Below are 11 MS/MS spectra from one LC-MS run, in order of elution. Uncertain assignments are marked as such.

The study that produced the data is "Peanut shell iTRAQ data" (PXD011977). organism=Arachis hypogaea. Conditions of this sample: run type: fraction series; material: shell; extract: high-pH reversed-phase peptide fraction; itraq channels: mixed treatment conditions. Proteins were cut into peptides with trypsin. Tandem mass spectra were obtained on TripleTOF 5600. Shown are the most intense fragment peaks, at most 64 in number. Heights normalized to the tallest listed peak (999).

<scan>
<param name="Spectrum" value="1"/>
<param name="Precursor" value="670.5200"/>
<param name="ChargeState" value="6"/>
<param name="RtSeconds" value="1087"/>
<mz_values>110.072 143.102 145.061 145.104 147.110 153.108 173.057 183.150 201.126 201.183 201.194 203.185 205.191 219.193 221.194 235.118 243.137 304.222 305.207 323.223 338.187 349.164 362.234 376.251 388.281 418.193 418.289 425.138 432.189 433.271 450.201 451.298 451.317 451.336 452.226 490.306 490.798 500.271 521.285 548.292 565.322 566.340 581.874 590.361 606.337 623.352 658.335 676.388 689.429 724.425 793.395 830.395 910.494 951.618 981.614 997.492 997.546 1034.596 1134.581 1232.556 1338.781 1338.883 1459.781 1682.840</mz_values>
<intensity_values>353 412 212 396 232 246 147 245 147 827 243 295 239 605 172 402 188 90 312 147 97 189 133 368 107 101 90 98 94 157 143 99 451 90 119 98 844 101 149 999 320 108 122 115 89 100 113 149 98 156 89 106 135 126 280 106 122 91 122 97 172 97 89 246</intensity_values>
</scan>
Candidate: [+304.2054]-AGDK[+304.2054]PLSGSGNGSGSIELVPHNTVHSWTGDK[+304.2054] with an M+1 precursor, probability 0.45; [+304.2054]-AGDK[+304.2054]PLSGSGN[+0.9840]GSGSIELVPHNTVHSWTGDK[+304.2054], probability 0.40
The extra dalton could be deamidation or an isotope peak.
Observed mass: 4017.076 Da (M+1 peak)
Annotation, taking the likeliest candidate: {"110.072": "imm. H", "349.164": "int PHN", "376.251": "b1", "432.189": "int SWTG", "433.271": "b2", "451.317": "y1", "452.226": "int HNTV", "490.798": "b4²⁺", "548.292": "b3", "566.340": "y2", "606.337": "y3-NH3", "724.425": "y4", "793.395": "y11²⁺", "910.494": "y5", "997.546": "b16²⁺", "1134.581": "y7", "1682.840": "y12"}

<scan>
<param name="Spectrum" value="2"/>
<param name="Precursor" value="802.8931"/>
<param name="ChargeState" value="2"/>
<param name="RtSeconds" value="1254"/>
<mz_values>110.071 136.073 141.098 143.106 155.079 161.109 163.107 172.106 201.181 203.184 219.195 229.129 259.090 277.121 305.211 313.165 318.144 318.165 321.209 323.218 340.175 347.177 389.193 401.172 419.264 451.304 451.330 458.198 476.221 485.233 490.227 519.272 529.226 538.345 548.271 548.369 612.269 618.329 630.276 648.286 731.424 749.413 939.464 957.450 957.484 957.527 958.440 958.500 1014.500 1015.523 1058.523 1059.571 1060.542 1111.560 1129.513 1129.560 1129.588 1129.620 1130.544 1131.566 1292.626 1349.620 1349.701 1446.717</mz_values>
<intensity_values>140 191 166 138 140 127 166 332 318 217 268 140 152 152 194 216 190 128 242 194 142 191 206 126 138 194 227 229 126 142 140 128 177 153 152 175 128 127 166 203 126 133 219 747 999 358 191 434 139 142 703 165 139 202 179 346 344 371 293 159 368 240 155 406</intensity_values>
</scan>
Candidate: TGPGYATPLEAMSGPR, probability 0.40
Observed mass: 1603.772 Da
Annotation: {"136.073": "imm. Y", "318.144": "int PGY", "458.198": "b5-H2O", "476.221": "b5", "490.227": "int PGYAT", "630.276": "b7-H2O", "648.286": "b7", "939.464": "y9-H2O", "957.484": "y9", "1058.523": "b11", "1111.560": "y11-H2O", "1129.560": "y11", "1292.626": "y12", "1446.717": "y14"}

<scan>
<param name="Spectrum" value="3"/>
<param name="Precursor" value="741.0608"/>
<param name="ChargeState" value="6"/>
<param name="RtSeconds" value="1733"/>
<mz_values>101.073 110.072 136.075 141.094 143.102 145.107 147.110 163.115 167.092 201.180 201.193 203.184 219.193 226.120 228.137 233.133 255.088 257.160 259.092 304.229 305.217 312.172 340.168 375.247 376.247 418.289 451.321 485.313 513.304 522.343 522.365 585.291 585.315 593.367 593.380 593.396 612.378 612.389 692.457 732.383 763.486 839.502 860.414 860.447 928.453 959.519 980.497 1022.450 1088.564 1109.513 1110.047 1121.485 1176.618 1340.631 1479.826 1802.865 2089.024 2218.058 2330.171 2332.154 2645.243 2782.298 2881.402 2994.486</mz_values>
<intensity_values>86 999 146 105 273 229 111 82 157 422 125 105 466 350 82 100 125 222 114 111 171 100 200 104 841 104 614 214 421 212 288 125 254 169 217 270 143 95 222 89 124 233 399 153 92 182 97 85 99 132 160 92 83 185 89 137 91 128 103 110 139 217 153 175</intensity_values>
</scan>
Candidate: [+304.2054]-AHVQVVDSN[+0.9840]GNRVYDEELQEGHVLVVPQNFAVAAK[+304.2054], probability 0.70; [+304.2054]-AHVQVVDSNGN[+0.9840]RVYDEELQEGHVLVVPQNFAVAAK[+304.2054], probability 0.10
Localization is not certain.
Observed mass: 4440.321 Da
Annotation, taking the likeliest candidate: {"110.072": "imm. H", "136.075": "imm. Y", "226.120": "int PQ", "257.160": "b2²⁺", "259.092": "int EE", "376.247": "b1", "451.321": "y1", "485.313": "a2", "513.304": "b2", "522.365": "y2", "593.396": "y3", "612.378": "b3", "692.457": "y4", "763.486": "y5", "839.502": "b5", "980.497": "b15²⁺", "2089.024": "b16", "2218.058": "b17", "2645.243": "b21", "2782.298": "b22", "2881.402": "b23", "2994.486": "b24"}

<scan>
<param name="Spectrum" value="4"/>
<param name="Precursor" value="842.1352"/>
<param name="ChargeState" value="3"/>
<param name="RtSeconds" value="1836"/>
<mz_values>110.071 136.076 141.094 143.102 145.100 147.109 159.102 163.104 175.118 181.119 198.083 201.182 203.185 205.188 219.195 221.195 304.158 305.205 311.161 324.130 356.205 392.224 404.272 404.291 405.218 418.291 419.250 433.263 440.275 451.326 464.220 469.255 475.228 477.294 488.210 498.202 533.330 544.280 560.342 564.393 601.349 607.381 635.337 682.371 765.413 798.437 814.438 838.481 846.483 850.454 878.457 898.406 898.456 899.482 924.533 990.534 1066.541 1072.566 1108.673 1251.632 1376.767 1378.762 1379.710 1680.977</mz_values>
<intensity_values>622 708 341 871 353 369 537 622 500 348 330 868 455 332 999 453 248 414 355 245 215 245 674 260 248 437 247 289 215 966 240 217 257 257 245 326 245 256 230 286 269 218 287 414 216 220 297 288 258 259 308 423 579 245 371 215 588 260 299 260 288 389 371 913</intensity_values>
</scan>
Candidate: [+304.2054]-VYDTDPAVLHALSGTDIK[+304.2054] with an M+1 precursor, probability 0.80
Observed mass: 2523.384 Da (M+1 peak)
Annotation: {"110.071": "imm. H", "136.076": "imm. Y", "419.250": "y5²⁺", "451.326": "y1", "564.393": "y2", "682.371": "b3", "765.413": "b4-H2O", "898.456": "b5", "924.533": "y6", "1066.541": "b7", "1108.673": "y8"}

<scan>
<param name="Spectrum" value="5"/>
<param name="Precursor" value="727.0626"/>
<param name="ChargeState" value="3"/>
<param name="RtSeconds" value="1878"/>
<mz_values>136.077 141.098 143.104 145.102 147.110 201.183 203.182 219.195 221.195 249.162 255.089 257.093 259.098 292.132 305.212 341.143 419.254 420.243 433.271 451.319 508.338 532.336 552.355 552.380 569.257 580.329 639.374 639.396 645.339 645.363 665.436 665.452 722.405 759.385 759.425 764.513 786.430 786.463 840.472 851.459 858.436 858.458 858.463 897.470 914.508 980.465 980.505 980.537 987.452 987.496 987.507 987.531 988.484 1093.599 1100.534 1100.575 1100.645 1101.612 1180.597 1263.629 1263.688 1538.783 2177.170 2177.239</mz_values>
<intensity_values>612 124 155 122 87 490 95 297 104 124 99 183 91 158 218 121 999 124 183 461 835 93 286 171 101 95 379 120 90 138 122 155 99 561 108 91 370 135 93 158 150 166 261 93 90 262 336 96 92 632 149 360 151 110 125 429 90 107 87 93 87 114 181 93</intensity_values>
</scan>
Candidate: [+304.2054]-NPENVELYQFMGK[+304.2054] with an M+2 precursor, probability 0.99
Modifications: an iTRAQ 8-plex tag on the N-terminus and an iTRAQ 8-plex tag on K13; Observed mass: 2178.166 Da (M+2 peak); Order not shown by the fragments: P2-E3
Annotation: {"136.077": "imm. Y", "305.212": "intact tag", "341.143": "int PEN", "419.254": "b1", "451.319": "y1", "508.338": "y2", "569.257": "int PENVE", "639.374": "y3", "645.339": "b3", "759.385": "b4", "786.463": "y4", "858.463": "b5", "897.470": "y5-NH3", "914.508": "y5", "987.507": "b6", "1100.575": "b7", "1263.629": "b8", "1538.783": "b10"}

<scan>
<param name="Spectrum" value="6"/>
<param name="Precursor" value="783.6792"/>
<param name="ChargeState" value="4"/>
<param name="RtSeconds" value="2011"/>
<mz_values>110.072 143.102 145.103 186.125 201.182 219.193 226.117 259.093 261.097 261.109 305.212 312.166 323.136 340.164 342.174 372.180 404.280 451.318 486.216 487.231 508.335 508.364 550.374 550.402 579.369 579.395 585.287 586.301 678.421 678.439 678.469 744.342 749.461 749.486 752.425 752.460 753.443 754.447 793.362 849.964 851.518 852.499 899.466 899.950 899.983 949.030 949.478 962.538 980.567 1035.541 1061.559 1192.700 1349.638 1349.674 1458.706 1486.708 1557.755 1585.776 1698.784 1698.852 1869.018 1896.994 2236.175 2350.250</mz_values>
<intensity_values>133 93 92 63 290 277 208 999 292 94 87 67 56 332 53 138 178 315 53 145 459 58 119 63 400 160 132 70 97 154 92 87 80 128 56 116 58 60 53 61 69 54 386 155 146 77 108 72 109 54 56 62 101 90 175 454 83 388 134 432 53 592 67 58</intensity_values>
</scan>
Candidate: [+304.2054]-VYD[-18.0106]EELQEGHVLVVPQNFAVAGK[+304.2054], probability 0.65; [+304.2054]-VYDE[-18.0106]ELQEGHVLVVPQNFAVAGK[+304.2054], probability 0.10; [+304.2054]-VYDEE[-18.0106]LQEGHVLVVPQNFAVAGK[+304.2054], probability 0.10
Localization is not certain.
Observed mass: 3130.688 Da
Annotation, taking the likeliest candidate: {"110.072": "imm. H", "226.117": "int PQ", "259.093": "int EE", "305.212": "intact tag", "404.280": "b1", "451.318": "y1", "487.231": "int PQNF", "508.335": "y2", "579.369": "y3", "678.439": "y4", "749.486": "y5", "899.466": "b13²⁺", "1035.541": "b6", "1061.559": "b16²⁺", "1349.638": "b9", "1458.706": "a10", "1486.708": "b10", "1585.776": "b11", "1698.852": "b12", "1896.994": "b14", "2236.175": "b17"}

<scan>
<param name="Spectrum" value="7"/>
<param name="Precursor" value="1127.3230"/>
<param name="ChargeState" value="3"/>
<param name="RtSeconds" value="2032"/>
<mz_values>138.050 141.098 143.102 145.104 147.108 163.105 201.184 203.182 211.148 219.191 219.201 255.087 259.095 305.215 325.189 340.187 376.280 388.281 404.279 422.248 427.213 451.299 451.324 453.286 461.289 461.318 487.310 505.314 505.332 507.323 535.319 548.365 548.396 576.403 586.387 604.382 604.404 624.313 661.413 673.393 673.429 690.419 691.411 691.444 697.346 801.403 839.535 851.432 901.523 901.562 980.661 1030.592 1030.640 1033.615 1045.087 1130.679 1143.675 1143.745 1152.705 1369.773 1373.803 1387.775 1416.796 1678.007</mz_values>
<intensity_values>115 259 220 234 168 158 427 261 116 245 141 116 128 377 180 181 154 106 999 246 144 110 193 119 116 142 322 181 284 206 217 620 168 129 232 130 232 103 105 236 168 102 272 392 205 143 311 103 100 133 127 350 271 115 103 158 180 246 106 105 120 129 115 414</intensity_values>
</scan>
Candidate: [+304.2054]-VTVSPLELEDANEPPLNIYK[+304.2054]PK[+304.2054] with an M+1 precursor, probability 0.85; [+304.2054]-VTVSPLELEDAN[+0.9840]EPPLNIYK[+304.2054]PK[+304.2054], probability 0.15
The extra dalton could be deamidation or an isotope peak.
Modifications: an iTRAQ 8-plex tag on the N-terminus, an iTRAQ 8-plex tag on K20 and an iTRAQ 8-plex tag on K22; Observed mass: 3378.947 Da (M+1 peak); Order not shown by the fragments: S4-L6, E9-D10, A11-E13, P14-I18
Annotation, taking the likeliest candidate: {"305.215": "intact tag", "325.189": "int PLN", "340.187": "int PLE", "376.280": "a1", "404.279": "b1", "451.324": "y1", "487.310": "b2-H2O", "505.332": "b2", "548.365": "y2", "576.403": "a3", "586.387": "b3-H2O", "604.404": "b3", "673.429": "b4-H2O", "697.346": "int PLELED", "839.535": "y9²⁺", "901.562": "b6", "980.661": "y3", "1030.592": "b7", "1045.087": "y13-H2O²⁺", "1143.675": "b8", "1143.745": "y4", "1369.773": "b10-H2O", "1387.775": "b10"}

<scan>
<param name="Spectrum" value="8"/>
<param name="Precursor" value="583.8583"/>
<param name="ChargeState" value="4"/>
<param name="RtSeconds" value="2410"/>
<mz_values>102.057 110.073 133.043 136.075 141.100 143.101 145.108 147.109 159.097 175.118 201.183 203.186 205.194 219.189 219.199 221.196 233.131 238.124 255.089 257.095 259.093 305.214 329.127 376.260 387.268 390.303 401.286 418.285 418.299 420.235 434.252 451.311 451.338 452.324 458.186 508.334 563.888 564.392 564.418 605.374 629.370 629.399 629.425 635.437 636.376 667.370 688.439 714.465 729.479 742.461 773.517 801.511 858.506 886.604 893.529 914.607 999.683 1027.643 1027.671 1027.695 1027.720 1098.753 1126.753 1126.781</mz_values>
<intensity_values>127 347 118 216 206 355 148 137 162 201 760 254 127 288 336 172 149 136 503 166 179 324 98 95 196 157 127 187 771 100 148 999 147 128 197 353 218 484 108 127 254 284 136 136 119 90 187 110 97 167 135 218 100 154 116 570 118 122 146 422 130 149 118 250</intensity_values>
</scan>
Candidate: [+304.2054]-RLNLLLVPAC[+57.0215]ELAIK[+304.2054] with an M+1 precursor, probability 0.99
Modifications: an iTRAQ 8-plex tag on the N-terminus, carbamidomethylation on C10 and an iTRAQ 8-plex tag on K15; Observed mass: 2331.404 Da (M+1 peak); Order not shown by the fragments: R1-N3, P8-L12
Annotation: {"133.043": "imm. C(cam)", "305.214": "intact tag", "329.127": "int PAC[+57.0215]", "451.311": "y1", "563.888": "b7²⁺", "564.392": "y2", "635.437": "y3", "688.439": "b3", "801.511": "b4", "914.607": "b5", "1027.695": "b6", "1126.753": "b7"}

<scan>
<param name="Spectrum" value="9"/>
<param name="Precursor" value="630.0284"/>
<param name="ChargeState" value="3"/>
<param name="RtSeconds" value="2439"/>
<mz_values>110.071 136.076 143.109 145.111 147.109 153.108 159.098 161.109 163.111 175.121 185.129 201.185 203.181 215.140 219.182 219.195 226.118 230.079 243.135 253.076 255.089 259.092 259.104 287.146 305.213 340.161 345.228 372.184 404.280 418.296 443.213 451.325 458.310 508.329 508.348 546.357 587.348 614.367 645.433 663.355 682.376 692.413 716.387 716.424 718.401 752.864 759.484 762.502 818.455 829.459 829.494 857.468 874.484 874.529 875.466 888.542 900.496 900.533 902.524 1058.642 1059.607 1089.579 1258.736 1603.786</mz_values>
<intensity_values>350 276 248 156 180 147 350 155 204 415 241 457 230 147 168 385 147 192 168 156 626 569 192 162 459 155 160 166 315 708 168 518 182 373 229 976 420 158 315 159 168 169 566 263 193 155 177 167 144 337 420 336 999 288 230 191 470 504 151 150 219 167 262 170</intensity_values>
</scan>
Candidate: [+304.2054]-LQVNDIALEELAVR with an M+1 precursor, probability 0.60; [+304.2054]-LQVN[+0.9840]DIALEELAVR, probability 0.20
The extra dalton could be deamidation or an isotope peak.
Observed mass: 1887.063 Da (M+1 peak)
Annotation, taking the likeliest candidate: {"175.121": "y1", "305.213": "intact tag", "345.228": "y3", "418.296": "b1", "443.213": "int ALEE", "458.310": "y4", "546.357": "b2", "587.348": "y5", "645.433": "b3", "716.387": "y6", "829.494": "y7", "857.468": "b5-NH3", "874.484": "b5"}

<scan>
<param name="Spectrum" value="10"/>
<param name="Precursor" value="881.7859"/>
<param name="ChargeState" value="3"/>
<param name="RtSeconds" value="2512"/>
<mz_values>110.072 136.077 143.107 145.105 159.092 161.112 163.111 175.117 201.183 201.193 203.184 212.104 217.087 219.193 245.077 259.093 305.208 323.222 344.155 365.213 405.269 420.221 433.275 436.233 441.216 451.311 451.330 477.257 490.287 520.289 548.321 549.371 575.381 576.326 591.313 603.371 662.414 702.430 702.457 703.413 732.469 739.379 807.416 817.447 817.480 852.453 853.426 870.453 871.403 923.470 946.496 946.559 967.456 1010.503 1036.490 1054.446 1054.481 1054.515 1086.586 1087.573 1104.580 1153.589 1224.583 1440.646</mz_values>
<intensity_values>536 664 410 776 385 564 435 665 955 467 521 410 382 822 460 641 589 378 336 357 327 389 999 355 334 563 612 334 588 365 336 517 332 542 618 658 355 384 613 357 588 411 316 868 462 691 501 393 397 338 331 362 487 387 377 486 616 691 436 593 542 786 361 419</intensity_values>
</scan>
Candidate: [+304.2054]-QGLVDEASVTN[+0.9840]AVSNN[+0.9840]FATLMR, probability 0.40; [+304.2054]-QGLVDEASVTNAVSN[+0.9840]NFATLMR with an M+1 precursor, probability 0.40; [+304.2054]-QGLVDEASVTN[+0.9840]AVSN[+0.9840]NFATLMR, probability 0.15
Observed mass: 2642.336 Da
Annotation, taking the likeliest candidate: {"175.117": "y1", "305.208": "intact tag", "405.269": "a1", "433.275": "b1", "490.287": "b2", "520.289": "y4", "575.381": "a3", "603.371": "b3", "702.457": "b4", "817.480": "b5", "853.426": "y7", "946.496": "b6", "967.456": "y8", "1036.490": "y9-H2O", "1054.515": "y9", "1086.586": "b8-H2O", "1087.573": "b8-NH3", "1104.580": "b8", "1153.589": "y10", "1224.583": "y11"}

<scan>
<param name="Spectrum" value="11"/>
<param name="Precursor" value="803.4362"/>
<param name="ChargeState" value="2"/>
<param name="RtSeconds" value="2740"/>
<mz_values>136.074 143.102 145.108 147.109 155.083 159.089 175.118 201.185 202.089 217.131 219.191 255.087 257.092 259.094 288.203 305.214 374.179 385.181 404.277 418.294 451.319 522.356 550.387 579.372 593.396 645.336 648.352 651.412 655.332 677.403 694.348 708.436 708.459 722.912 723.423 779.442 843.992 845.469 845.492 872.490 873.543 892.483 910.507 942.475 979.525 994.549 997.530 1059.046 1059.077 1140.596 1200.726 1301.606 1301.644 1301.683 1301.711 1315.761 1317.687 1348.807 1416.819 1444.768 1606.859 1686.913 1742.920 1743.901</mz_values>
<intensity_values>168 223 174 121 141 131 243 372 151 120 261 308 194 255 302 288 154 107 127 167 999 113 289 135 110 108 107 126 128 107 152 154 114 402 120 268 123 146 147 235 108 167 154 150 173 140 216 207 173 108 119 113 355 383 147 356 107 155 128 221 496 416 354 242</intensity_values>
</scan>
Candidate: [+304.2054]-PLMDLSGWNLR, probability 0.55
Observed mass: 1604.858 Da
Annotation: {"175.118": "y1", "288.203": "y2", "305.214": "intact tag", "645.336": "y5", "845.469": "y7", "942.475": "y8-H2O", "1301.644": "b9-NH3"}